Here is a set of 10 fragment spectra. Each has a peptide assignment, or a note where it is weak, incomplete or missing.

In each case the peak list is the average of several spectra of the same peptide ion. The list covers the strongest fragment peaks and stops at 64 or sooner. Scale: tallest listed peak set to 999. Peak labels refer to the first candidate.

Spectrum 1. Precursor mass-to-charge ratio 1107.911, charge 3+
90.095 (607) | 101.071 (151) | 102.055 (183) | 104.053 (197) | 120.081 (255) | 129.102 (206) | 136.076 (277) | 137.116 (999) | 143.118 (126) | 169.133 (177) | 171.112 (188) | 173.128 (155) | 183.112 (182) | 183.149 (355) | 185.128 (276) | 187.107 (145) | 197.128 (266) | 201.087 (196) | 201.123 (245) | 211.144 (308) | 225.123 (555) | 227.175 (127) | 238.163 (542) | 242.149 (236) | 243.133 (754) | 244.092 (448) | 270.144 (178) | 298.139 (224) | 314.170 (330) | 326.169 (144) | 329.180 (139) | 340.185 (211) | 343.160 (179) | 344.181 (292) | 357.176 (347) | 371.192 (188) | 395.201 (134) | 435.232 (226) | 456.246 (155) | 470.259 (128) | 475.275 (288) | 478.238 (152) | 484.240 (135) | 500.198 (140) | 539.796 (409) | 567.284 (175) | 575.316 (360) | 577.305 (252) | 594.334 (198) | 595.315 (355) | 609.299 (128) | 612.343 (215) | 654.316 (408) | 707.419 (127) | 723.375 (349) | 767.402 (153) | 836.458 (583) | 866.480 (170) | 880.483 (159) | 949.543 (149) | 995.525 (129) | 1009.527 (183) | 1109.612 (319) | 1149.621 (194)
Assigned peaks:
* 225.123 = y_2-17
* 185.128 = y_1
* 120.081 = immonium F
* 201.123 = a_2
* 242.149 = y_2
* 298.139 = b_3-18
* 102.055 = immonium E
* 866.480 = y_8-18
* 101.071 = immonium Q
* 329.180 = y_3
* 995.525 = y_9-17
Rank 1: DLSDR(+10)LTGFLNNITLGELVNNQEVLDVSGR(+10) 0.60

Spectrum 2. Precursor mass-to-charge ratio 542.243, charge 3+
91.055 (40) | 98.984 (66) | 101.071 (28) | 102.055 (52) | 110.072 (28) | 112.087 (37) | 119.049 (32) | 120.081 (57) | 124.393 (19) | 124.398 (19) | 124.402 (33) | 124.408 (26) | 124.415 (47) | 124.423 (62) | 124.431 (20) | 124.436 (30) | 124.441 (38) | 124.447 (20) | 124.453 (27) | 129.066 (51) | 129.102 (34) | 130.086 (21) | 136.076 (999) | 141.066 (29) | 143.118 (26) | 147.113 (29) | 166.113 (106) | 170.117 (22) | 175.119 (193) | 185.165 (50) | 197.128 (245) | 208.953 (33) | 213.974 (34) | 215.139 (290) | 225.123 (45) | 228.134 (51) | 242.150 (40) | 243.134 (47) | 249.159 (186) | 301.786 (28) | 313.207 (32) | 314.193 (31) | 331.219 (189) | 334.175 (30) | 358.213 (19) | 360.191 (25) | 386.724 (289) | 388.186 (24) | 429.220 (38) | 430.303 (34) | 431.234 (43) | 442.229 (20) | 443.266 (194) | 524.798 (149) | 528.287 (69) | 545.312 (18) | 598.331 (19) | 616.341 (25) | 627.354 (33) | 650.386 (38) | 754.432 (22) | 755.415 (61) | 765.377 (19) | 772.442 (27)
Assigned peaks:
* 136.076 = immonium Y
* 215.139 = a_2
* 175.119 = y_1
* 102.055 = a_1
* 228.134 = internal GAV
* 243.134 = b_2
* 225.123 = b_2-18
* 242.150 = internal LGA
* 112.087 = immonium R-17
Rank 1: ELY(ph)LGAVVDRSS(ph)R 0.30 or ELY(ph)LGAVVDRS(ph)SR 0.15 or ELYLGAVVDRS(ph)S(ph)R 0.15

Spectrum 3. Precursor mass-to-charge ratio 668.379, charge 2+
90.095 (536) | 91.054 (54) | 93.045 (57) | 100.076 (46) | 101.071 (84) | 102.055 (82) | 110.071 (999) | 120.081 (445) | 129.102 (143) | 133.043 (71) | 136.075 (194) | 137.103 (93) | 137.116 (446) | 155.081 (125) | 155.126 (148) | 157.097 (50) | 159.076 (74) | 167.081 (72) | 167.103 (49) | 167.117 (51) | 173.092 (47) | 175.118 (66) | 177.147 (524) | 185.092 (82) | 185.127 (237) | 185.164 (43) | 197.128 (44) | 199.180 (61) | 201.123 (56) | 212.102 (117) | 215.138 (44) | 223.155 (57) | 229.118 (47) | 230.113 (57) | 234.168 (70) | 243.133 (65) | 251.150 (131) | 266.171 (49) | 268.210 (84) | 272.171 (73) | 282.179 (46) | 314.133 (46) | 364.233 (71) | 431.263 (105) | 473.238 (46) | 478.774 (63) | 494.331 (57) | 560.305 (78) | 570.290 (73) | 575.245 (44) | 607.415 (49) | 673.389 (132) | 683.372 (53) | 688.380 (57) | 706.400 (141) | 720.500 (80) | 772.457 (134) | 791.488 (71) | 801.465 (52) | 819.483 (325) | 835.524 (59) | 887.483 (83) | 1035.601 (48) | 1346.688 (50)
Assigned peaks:
* 155.081 = b_2-18
* 212.102 = b_3-18
* 102.055 = immonium E
* 720.500 = y_6
* 835.524 = y_7
* 230.113 = b_3
* 494.331 = y_4
* 607.415 = y_5
* 1035.601 = y_9
* 173.092 = b_2
* 282.179 = y_2
Rank 1: ATGAAEDLLIVR(+10)P 0.90

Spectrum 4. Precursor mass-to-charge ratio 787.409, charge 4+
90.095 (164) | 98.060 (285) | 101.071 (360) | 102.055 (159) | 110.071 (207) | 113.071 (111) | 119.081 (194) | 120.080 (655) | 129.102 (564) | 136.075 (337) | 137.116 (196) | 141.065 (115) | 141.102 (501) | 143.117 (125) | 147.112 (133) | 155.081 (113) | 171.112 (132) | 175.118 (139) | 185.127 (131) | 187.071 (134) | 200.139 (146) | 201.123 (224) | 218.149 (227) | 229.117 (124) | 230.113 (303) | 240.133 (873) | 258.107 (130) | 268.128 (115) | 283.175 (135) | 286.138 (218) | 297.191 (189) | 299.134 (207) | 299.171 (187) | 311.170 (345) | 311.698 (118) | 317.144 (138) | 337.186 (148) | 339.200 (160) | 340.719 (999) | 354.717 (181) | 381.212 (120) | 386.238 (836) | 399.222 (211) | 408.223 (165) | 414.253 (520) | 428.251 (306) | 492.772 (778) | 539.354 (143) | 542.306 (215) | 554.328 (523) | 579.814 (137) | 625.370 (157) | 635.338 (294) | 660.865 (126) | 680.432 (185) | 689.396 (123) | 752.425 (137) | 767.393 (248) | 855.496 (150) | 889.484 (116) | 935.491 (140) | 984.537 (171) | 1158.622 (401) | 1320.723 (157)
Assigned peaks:
* 120.080 = immonium F
* 1158.622 = y_11
* 101.071 = immonium Q
* 136.075 = immonium Y
* 767.393 = b_12-17^2+
* 201.123 = b_2
* 110.071 = immonium H
* 339.200 = y_3
* 102.055 = immonium E
* 752.425 = y_7
* 579.814 = y_11^2+
* 185.127 = y_1
* 889.484 = y_8
Rank 1: SLKEKTQSLFAN(hexnac)AFGYPATHTIQAPGR(+10) 0.70 or SLKEKT(hexnac)QSLFANAFGYPATHTIQAPGR(+10) 0.10 or SLKEKTQS(hexnac)LFANAFGYPATHTIQAPGR(+10) 0.10

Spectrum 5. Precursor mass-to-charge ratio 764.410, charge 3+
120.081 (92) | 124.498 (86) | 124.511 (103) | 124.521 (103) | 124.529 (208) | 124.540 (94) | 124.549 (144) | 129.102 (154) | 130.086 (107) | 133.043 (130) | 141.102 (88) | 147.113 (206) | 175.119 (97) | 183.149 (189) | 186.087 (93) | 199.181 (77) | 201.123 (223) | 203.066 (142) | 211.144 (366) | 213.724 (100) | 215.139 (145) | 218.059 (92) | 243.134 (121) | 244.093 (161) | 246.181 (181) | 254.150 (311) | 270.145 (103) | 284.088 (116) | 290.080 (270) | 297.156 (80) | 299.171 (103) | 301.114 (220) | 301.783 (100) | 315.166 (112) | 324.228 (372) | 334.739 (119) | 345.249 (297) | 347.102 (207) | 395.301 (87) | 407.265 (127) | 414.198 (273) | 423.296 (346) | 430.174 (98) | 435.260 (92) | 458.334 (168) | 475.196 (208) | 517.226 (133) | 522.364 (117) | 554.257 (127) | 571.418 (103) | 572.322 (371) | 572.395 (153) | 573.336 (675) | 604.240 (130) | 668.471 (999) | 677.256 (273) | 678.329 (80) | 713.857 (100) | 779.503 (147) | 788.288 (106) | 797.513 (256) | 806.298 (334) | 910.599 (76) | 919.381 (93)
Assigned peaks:
* 668.471 = y_6
* 324.228 = internal PLI
* 423.296 = internal PLIV
* 345.249 = y_3
* 797.513 = y_7
* 147.113 = y_1
* 246.181 = y_2
* 458.334 = y_4
* 129.102 = y_1-18
* 779.503 = y_7-18
* 334.739 = y_6^2+
* 522.364 = internal PLIVV
* 284.088 = b_3-18
* 130.086 = y_1-17
* 571.418 = y_5
* 910.599 = y_8
Rank 1: GDESLVIKKES(ph)DIEPLIVVK 0.65 or GDES(ph)LVIKKESDIEPLIVVK 0.25

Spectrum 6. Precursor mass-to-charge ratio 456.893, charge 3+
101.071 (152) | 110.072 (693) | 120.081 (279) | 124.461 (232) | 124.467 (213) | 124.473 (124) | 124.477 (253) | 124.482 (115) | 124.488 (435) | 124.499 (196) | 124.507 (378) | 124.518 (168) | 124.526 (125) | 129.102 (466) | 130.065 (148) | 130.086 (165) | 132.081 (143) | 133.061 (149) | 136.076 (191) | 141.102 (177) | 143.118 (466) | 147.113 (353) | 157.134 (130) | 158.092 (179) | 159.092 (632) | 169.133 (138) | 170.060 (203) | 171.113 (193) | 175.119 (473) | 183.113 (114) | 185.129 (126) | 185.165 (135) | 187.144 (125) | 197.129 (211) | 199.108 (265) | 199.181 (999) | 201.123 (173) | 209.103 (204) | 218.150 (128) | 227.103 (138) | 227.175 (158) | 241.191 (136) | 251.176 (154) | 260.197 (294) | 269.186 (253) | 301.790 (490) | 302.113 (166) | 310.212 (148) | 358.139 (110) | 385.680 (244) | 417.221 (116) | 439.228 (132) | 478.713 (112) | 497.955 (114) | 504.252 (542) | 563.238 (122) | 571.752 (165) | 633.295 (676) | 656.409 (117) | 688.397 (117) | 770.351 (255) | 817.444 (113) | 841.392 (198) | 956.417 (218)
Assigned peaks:
* 199.181 = a_2
* 110.072 = immonium H
* 633.295 = y_6
* 159.092 = immonium W
* 504.252 = y_5
* 175.119 = y_1
* 770.351 = y_7
* 385.680 = y_7^2+
* 956.417 = y_9
* 841.392 = y_8
* 158.092 = y_1-17
* 571.752 = y_10^2+
* 227.175 = b_2
* 563.238 = y_10-17^2+
* 417.221 = y_4
* 478.713 = y_9^2+
Rank 1: LLWDAHESGNAR 0.99

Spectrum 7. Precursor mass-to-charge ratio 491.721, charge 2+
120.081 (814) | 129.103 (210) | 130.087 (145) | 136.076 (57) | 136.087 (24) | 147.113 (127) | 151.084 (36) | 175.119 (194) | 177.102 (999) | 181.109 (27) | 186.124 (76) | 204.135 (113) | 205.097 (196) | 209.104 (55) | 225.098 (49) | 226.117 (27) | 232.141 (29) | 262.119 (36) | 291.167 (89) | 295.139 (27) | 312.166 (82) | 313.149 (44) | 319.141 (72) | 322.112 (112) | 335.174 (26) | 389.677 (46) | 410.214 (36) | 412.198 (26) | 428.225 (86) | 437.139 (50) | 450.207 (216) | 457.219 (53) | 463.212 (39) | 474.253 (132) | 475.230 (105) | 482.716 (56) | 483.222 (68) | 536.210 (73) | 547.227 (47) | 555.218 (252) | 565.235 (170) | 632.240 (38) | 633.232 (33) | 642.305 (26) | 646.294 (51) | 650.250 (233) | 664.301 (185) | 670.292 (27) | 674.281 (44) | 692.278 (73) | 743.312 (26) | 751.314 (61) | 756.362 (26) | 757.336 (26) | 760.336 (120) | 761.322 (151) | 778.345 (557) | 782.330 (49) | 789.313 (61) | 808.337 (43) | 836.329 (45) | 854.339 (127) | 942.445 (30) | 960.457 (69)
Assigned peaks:
* 177.102 = a_2
* 120.081 = immonium F
* 778.345 = y_7
* 555.218 = b_5
* 129.103 = y_1-18
* 205.097 = b_2
* 664.301 = y_6
* 565.235 = y_5
* 130.087 = y_1-17
* 147.113 = y_1
* 760.336 = y_7-18
* 204.135 = y_2
* 291.167 = y_3
* 428.225 = y_4
* 186.124 = y_2-18
* 692.278 = b_6
* 319.141 = b_3
* 483.222 = precursor-18^2+ iso1
* 482.716 = precursor-18^2+
* 646.294 = y_6-18
* 225.098 = internal HS
* 547.227 = y_5-18
* 389.677 = y_7^2+
* 836.329 = b_8
* 808.337 = a_8
* 463.212 = y_8^2+
* 262.119 = internal FN
* 410.214 = y_4-18
Rank 1: GFNVDHSGK and a sodium ion in place of a proton (+21.982 Da), position not fixed by the fragments 0.99

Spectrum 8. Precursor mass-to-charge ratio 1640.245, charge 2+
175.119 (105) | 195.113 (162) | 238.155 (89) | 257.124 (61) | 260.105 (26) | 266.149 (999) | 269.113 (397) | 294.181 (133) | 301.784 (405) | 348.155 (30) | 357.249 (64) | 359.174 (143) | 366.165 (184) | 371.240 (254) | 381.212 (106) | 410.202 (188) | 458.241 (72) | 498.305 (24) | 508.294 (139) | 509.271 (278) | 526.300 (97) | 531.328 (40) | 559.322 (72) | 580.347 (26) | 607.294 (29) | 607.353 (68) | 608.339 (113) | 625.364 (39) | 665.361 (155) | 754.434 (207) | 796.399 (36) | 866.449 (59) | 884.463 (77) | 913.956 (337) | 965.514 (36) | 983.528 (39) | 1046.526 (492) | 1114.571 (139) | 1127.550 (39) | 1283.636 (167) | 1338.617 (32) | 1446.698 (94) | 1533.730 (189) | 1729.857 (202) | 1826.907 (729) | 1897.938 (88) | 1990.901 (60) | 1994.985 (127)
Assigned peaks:
* 266.149 = internal APP
* 1826.907 = y_16
* 913.956 = y_16^2+
* 371.240 = y_3
* 754.434 = y_6
* 1729.857 = y_15
* 1533.730 = y_13
* 1283.636 = y_11
* 508.294 = y_4
* 294.181 = internal PPV
* 381.212 = internal PPVS
* 175.119 = y_1
* 1446.698 = y_12
* 238.155 = b_3-18
* 1897.938 = y_17
* 1127.550 = y_9
Rank 1: AALLT(ph)GSCFST(ph)VAAPPVSYGVEEDVFHPVR 0.40 or AALLT(ph)GSCFS(ph)TVAAPPVSYGVEEDVFHPVR 0.20 or AALLT(ph)GS(ph)CFSTVAAPPVSYGVEEDVFHPVR 0.15 or AALLTGS(ph)CFST(ph)VAAPPVSYGVEEDVFHPVR 0.05

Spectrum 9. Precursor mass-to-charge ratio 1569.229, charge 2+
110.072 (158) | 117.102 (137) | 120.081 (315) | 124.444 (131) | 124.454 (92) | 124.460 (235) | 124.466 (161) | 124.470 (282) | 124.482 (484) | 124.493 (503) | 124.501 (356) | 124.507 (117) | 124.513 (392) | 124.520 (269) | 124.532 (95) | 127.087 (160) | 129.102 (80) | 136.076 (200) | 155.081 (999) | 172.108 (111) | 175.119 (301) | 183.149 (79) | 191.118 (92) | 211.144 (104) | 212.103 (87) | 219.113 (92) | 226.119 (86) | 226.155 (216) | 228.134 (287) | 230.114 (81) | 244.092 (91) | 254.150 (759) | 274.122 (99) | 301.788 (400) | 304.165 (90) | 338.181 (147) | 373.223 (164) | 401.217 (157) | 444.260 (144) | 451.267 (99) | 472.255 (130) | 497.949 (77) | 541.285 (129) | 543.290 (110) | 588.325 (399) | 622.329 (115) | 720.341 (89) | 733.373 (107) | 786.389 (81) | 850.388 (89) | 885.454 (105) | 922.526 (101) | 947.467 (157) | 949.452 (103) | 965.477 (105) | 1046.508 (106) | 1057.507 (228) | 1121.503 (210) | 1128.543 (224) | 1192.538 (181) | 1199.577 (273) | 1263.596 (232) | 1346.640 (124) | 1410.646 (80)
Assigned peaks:
* 254.150 = internal PGV
* 588.325 = y_4
* 120.081 = immonium F
* 175.119 = y_1
* 228.134 = b_2
* 1199.577 = y_11-64
* 1057.507 = y_9-64
* 1128.543 = y_10-64
* 1121.503 = y_9
* 136.076 = immonium Y
* 1192.538 = y_10
* 110.072 = immonium H
* 947.467 = b_10-18
* 401.217 = internal PGVF
* 338.181 = y_2
* 472.255 = internal PGVFA
* 1346.640 = y_12-64
* 622.329 = b_6
* 543.290 = internal PGVFAA
* 885.454 = y_7-64
* 965.477 = b_10
* 949.452 = y_7
* 451.267 = y_3
* 244.092 = internal AGD
* 304.165 = internal GVF
* 850.388 = y_6
* 786.389 = y_6-64
* 1410.646 = y_12
Rank 1: VQSGIHGNATQTS(ph)IPGVFAAGDVM(ox)DHIYR 0.50 or VQSGIHGNATQT(ph)SIPGVFAAGDVM(ox)DHIYR 0.40 or VQSGIHGNAT(ph)QTSIPGVFAAGDVM(ox)DHIYR 0.05

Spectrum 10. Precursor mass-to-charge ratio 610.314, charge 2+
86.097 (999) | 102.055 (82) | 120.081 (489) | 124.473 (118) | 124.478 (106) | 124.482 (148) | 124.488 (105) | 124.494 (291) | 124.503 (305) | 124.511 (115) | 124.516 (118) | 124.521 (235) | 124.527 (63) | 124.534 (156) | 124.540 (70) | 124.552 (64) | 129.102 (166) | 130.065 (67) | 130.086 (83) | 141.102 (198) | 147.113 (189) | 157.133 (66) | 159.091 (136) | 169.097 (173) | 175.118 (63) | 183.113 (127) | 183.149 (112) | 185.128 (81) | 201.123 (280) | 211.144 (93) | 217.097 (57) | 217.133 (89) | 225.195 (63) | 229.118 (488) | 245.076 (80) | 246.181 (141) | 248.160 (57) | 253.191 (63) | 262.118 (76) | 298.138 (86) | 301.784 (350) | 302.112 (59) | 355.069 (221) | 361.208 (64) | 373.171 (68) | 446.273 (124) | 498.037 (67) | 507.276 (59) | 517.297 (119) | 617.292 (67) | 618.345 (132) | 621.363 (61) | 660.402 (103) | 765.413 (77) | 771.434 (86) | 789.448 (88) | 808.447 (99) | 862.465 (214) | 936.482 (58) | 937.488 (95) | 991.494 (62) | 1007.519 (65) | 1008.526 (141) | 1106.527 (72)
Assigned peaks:
* 86.097 = immonium L/I
* 120.081 = immonium F
* 229.118 = b_2
* 201.123 = a_2
* 862.465 = y_8
* 147.113 = y_1
* 129.102 = y_1-18
* 246.181 = y_2
* 618.345 = y_6
* 517.297 = y_5
* 130.086 = y_1-17
* 102.055 = immonium E
* 765.413 = y_7
* 1106.527 = y_10
* 373.171 = internal TGVD
* 617.292 = internal PFTGVD
* 361.208 = y_3
Rank 1: LDEPFTGVDVK 0.99

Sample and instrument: Sample origin: Escherichia coli. Fragmented using HCD.